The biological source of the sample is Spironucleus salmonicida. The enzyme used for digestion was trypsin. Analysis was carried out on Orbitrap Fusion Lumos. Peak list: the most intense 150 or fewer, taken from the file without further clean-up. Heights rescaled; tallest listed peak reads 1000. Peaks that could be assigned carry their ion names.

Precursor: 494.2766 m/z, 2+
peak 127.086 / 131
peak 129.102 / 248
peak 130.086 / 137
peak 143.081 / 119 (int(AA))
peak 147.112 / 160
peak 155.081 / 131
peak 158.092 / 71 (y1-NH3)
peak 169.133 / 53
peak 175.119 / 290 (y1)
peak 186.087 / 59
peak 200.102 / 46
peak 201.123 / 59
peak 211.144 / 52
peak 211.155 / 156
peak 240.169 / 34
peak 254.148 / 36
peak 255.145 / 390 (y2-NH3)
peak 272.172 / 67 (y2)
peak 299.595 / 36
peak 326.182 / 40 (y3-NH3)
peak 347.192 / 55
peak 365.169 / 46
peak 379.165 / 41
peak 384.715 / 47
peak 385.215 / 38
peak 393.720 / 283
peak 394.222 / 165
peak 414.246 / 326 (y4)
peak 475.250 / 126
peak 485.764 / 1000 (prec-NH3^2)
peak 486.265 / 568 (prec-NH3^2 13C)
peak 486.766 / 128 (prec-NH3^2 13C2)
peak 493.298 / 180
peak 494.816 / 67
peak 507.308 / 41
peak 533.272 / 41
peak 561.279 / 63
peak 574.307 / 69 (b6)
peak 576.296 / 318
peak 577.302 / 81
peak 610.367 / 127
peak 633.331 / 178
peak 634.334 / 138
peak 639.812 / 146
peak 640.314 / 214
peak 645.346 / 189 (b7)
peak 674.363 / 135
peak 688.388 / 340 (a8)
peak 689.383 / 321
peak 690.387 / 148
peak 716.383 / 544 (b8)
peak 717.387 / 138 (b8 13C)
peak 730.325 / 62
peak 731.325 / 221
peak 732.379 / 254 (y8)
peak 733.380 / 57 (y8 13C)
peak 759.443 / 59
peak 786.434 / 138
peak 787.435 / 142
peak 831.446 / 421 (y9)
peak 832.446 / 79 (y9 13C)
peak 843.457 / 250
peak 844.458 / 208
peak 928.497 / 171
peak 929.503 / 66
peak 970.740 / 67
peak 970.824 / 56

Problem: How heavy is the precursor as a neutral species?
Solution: M = (m/z − 1.00728) × 2 = 986.539 Da.

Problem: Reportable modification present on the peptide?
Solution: Negative.

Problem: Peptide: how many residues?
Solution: The peptide has 10 residues.

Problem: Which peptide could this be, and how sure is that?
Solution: RVGGGFAAPR
Confidence: 0.99

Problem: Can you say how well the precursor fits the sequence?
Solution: Theoretical m/z = 494.2778, thus error = -2.4 ppm.